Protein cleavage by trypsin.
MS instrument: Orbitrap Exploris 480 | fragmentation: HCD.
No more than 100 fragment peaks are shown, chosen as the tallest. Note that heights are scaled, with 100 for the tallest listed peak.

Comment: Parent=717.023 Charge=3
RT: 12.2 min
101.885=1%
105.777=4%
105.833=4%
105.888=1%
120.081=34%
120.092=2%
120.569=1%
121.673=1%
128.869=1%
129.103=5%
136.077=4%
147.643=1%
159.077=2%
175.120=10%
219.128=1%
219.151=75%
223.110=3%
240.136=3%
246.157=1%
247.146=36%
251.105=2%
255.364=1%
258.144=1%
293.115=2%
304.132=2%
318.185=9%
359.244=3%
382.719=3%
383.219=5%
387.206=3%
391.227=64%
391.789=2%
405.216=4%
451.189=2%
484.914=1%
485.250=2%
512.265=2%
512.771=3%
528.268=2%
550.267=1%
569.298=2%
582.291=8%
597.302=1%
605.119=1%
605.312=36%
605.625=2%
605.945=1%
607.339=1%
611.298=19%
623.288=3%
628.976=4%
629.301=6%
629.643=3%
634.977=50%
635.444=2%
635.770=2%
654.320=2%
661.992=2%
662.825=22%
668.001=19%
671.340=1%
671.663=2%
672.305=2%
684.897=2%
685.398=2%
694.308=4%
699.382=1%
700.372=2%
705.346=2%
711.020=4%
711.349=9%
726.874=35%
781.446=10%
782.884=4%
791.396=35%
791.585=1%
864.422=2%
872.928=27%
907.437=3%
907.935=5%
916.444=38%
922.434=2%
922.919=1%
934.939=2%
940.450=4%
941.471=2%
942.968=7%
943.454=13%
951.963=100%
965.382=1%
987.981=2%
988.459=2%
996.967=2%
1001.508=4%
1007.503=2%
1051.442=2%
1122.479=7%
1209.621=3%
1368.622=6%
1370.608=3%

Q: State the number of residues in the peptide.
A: Residues: 19.

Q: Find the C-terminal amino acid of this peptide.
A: It is arginine (R).

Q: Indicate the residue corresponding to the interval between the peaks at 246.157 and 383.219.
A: Gap 137.062: histidine (H), residue mass 137.059.

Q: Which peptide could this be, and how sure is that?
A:
1. FVASYEKDGQAGDIREHAR | 0.99

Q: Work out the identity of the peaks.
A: 951.963 -> y17(2+); 219.151 -> a2; 391.227 -> y6(2+); 634.977 -> y17(3+); 916.444 -> y16(2+); 247.146 -> b2; 605.312 -> y11(2+); 791.396 -> y14(2+); 726.874 -> y13(2+); 120.081 -> F immonium; 872.928 -> y15(2+); 662.825 -> y12(2+); 611.298 -> y16(3+); 668.001 -> y18(3+); 943.454 -> b17-H2O(2+); 781.446 -> y6; 175.120 -> y1; 711.349 -> parent-NH3(3+); 318.185 -> b3; 942.968 -> y17-H2O(2+); 1368.622 -> b13; 907.935 -> y16-NH3(2+); 383.219 -> y3; 711.020 -> parent-H2O(3+); 1001.508 -> y18(2+); 940.450 -> b8; 405.216 -> b4; 136.077 -> Y immonium; 782.884 -> y14-NH3(2+); 512.771 -> y9(2+); 387.206 -> b4-H2O; 382.719 -> y6-NH3(2+); 907.437 -> y16-H2O(2+); 223.110 -> int SY-CO; 1209.621 -> y11; 240.136 -> int EK-H2O; 864.422 -> y15-NH3(2+); 293.115 -> int YE; 512.265 -> y4; 987.981 -> b18(2+); 922.434 -> b8-H2O; 1007.503 -> y9-NH3; 159.077 -> int AS; 654.320 -> y12-NH3(2+); 251.105 -> int SY; 550.267 -> b5-H2O; 258.144 -> int EK; 246.157 -> y2